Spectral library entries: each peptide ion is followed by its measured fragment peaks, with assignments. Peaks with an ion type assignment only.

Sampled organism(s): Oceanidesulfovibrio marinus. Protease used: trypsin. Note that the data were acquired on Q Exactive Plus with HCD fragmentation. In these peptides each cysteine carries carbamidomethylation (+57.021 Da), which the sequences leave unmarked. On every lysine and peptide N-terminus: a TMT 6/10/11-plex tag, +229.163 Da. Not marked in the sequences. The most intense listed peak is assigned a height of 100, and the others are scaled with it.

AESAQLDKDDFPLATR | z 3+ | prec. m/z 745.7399
120.081(8%)(immonium F) 158.092(9%)(y(1)-NH3)
175.119(46%)(y(1)) 230.170(73%)(tag ion)
259.139(9%)(y(2)-NH3) 273.212(12%)(a(1))
276.166(7%)(y(2)) 301.207(27%)(b(1))
430.247(12%)(b(2)) 557.338(9%)(y(5))
588.318(11%)(b(4)) 646.363(65%)(y(9) 2+)
651.374(7%)(b(8) 2+) 687.379(7%)(y(6)-NH3)
704.409(77%)(y(6)) 708.889(29%)(b(9) 2+)
714.436(47%)(QLDK internal) 716.374(9%)(b(5))
739.735(8%)(precursor-H2O 3+) 766.403(100%)(b(10) 2+)
812.437(13%)(b(6)-NH3) 819.433(21%)(y(7))
839.936(27%)(b(11) 2+) 944.491(36%)(b(7))
980.521(11%)(b(14) 2+)
Match probability: 99%

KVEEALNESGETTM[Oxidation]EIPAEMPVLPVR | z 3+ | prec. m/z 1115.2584
169.097(4%)(PA internal) 175.119(7%)(y(1))
230.170(3%)(tag ion) 249.090(4%)(TM[Oxidation] internal)
277.085(5%)(M[Oxidation]E internal) 298.139(7%)(PAE internal)
371.239(28%)(y(3)) 378.132(5%)(TM[Oxidation]E internal)
390.168(4%)(M[Oxidation]EI internal) 408.272(3%)(b(3) 2+)
429.179(5%)(PAEM internal) 472.794(4%)(b(4) 2+)
479.180(4%)(ETTM[Oxidation] internal) 484.324(7%)(y(4))
508.312(7%)(b(5) 2+) 554.812(7%)(y(10) 2+)
564.854(7%)(b(6) 2+) 587.427(3%)(b(1))
621.876(9%)(b(7) 2+) 680.444(31%)(y(6))
686.397(16%)(b(8) 2+) 729.913(9%)(b(9) 2+)
758.423(6%)(b(10) 2+) 811.485(13%)(y(7))
815.539(3%)(b(3)) 822.945(22%)(b(11) 2+)
864.464(8%)(b(12)-H2O 2+) 873.469(13%)(b(12) 2+)
914.987(10%)(b(13)-H2O 2+) 923.992(8%)(b(13) 2+)
940.526(6%)(y(8)) 944.582(4%)(b(4))
988.505(6%)(b(14)-H2O 2+) 997.511(6%)(b(14) 2+)
1011.565(4%)(y(9)) 1015.619(4%)(b(5))
1053.028(3%)(b(15)-H2O 2+) 1053.525(6%)(b(15)-NH3 2+)
1062.032(31%)(b(15) 2+) 1108.617(100%)(y(10))
1110.057(4%)(b(16)-NH3 2+) 1118.573(19%)(b(16) 2+)
1128.701(7%)(b(6)) 1221.701(9%)(y(11))
1242.742(5%)(b(7)) 1350.745(6%)(y(12))
1371.787(7%)(b(8)) 1458.822(3%)(b(9))
1644.882(5%)(b(11)) 1745.932(3%)(b(12))
Match probability: 99%

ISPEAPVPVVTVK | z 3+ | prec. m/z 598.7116
169.134(97%)(PV-CO internal) 173.128(6%)(VT-CO internal)
197.128(96%)(PV internal) 201.123(7%)(VT internal)
230.170(26%)(tag ion) 296.197(28%)(VPV internal)
343.254(11%)(b(1)) 376.275(100%)(y(1))
397.244(9%)(PVVT internal) 427.288(5%)(y(6)-H2O 2+)
430.286(18%)(b(2)) 436.294(27%)(y(6) 2+)
475.344(43%)(y(2)) 576.392(83%)(y(3))
656.382(32%)(b(4)) 675.460(68%)(y(4))
699.424(6%)(a(5)) 709.408(4%)(b(5)-H2O)
727.419(93%)(b(5)) 774.528(11%)(y(5))
824.471(12%)(b(6)) 871.581(47%)(y(6))
895.547(22%)(a(7)) 923.540(67%)(b(7))
1119.660(4%)(b(9))
Match probability: 99%

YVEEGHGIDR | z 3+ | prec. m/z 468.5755
102.055(23%)(immonium E) 110.071(100%)(immonium H)
112.087(7%)(immonium R-NH3) 136.075(7%)(immonium Y)
158.092(9%)(y(1)-NH3) 167.092(10%)(GH-CO internal)
175.119(68%)(y(1)) 195.087(12%)(GH internal)
230.170(17%)(tag ion) 273.119(8%)(y(2)-NH3)
290.143(4%)(y(2)) 299.158(47%)(y(5) 2+)
327.669(18%)(y(6) 2+) 365.237(4%)(a(1))
383.185(6%)(y(7)-H2O 2+) 392.190(5%)(y(7) 2+)
393.233(19%)(b(1)) 403.229(10%)(y(3))
443.225(3%)(y(4)-NH3) 460.251(93%)(y(4))
462.571(19%)(precursor-H2O 3+) 464.309(4%)(a(2))
472.737(9%)(b(6) 2+) 492.301(25%)(b(2))
501.247(6%)(b(7) 2+) 593.349(5%)(a(3))
597.311(11%)(y(5)) 615.302(4%)(b(9) 2+)
621.344(33%)(b(3)) 654.331(11%)(y(6))
722.391(6%)(a(4)) 750.385(17%)(b(4))
783.374(3%)(y(7)) 789.401(3%)(b(5)-H2O)
807.408(37%)(b(5)) 912.419(2%)(y(8))
Match probability: 99%

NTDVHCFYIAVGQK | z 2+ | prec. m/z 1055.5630
230.170(52%)(tag ion) 316.218(3%)(a(1))
344.212(17%)(b(1)) 376.275(35%)(y(1))
417.264(4%)(a(2)) 445.260(10%)(b(2))
504.334(13%)(y(2)) 560.287(100%)(b(3))
561.355(85%)(y(3)) 631.365(4%)(a(4))
633.792(6%)(b(8) 2+) 659.355(48%)(b(4))
660.424(30%)(y(4)) 690.335(3%)(b(9) 2+)
725.849(5%)(b(10) 2+) 731.460(50%)(y(5))
768.417(6%)(a(5)) 796.414(32%)(b(5))
844.544(18%)(y(6)) 928.448(5%)(a(6))
956.445(14%)(b(6)) 1007.608(19%)(y(7))
1046.559(16%)(precursor-H2O 2+) 1047.054(34%)(precursor-NH3 2+)
1075.521(3%)(a(7)) 1103.514(12%)(b(7))
1154.676(17%)(y(8)) 1238.580(4%)(a(8))
1266.578(13%)(b(8)) 1314.708(22%)(y(9))
1379.661(18%)(b(9)) 1450.699(15%)(b(10))
1451.758(23%)(y(10)) 1549.768(15%)(b(11))
1606.785(3%)(b(12)) 1665.861(4%)(y(12))
1734.843(3%)(b(13))
Match probability: 99%